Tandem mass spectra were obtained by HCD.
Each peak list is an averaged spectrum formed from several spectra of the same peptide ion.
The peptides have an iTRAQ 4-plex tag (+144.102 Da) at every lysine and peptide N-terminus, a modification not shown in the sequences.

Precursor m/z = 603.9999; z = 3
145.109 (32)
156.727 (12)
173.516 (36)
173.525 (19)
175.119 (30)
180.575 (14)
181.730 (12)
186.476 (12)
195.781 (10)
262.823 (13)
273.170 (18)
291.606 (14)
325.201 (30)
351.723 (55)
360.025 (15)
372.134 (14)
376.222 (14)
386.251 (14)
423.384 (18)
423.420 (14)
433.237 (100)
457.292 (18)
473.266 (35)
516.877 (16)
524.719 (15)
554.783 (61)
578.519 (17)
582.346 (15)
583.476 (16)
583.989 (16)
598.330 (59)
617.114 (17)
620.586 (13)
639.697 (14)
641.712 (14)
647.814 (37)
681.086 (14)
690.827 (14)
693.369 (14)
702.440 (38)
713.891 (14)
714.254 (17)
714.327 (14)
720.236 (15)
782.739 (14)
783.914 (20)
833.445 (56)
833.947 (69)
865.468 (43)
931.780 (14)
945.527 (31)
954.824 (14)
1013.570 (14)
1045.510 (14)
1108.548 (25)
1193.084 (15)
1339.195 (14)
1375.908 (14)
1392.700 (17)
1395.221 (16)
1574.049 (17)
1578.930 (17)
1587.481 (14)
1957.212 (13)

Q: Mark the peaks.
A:
ion	m/z
y1 +R	175.119
y4^2 +AMK	325.201
y6 +SE	865.468
y6^2	433.237
y8 +QD	1108.548
y8^2	554.783
y10^2 +AD	647.814
y11^2 +K	783.914
b4	702.440
b4^2	351.723
b6 +QD	945.527
b6^2	473.266
parent-NH3^3	598.330
tag ion	145.109

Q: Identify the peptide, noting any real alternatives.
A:
- VKADQDSEAMKR (confidence 99%)